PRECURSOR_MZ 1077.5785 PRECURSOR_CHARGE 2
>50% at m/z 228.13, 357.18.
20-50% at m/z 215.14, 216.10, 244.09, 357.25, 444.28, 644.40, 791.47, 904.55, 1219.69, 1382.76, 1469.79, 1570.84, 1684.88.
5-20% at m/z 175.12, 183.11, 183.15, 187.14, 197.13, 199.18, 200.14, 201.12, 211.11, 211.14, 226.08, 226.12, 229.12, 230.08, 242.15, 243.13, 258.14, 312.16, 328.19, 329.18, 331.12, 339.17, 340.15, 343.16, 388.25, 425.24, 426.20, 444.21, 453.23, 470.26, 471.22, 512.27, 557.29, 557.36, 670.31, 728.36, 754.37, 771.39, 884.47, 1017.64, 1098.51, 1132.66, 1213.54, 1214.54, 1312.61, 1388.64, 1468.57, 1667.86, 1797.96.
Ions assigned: {"int(SL-H2O)": 183.11, "int(PI-CO)": 183.15, "a2": 200.14, "int(SL)": 201.12, "b2-NH3": 211.11, "int(PI)": 211.14, "int(EL-CO)": 215.14, "int(NT)": 216.10, "int(NE-H2O)": 226.08, "b2": 228.13, "int(DI)": 229.12, "int(EL)": 243.13, "int(NE)": 244.09, "a3": 329.18, "b3-H2O": 339.17, "b3-NH3": 340.15, "b3": 357.18, "y3": 357.25, "y4": 444.28, "b4-NH3": 453.23, "b4": 470.26, "int(NELN)": 471.22, "y5": 557.36, "y6": 644.40, "b7-H2O": 754.37, "y7": 791.47, "y8": 904.55, "y9": 1017.64, "y10": 1132.66, "y11": 1219.69, "y12": 1382.76, "y13": 1469.79, "y14": 1570.84, "y15-NH3": 1667.86, "y15": 1684.88, "y16": 1797.96}
Candidate: INELNTSYSDIIFSLSPIK
Estimated confidence: 99%
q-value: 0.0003; Source protein: Lipid II isoglutaminyl synthase (glutamine-hydrolyzing) subunit MurT (murT, A3DCJ9); Residues: 249-267; Protein's organism: Acetivibrio thermocellus; Measured neutral mass: 2153.142 Da; Order taken from the database: I1-N2, P17-K19

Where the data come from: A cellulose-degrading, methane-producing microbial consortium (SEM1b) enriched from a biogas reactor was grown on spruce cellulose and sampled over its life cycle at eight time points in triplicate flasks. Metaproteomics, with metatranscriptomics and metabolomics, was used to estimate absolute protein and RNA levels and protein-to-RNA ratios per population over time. The enzyme used for digestion was trypsin. Which instrument and fragmentation? Q Exactive and HCD.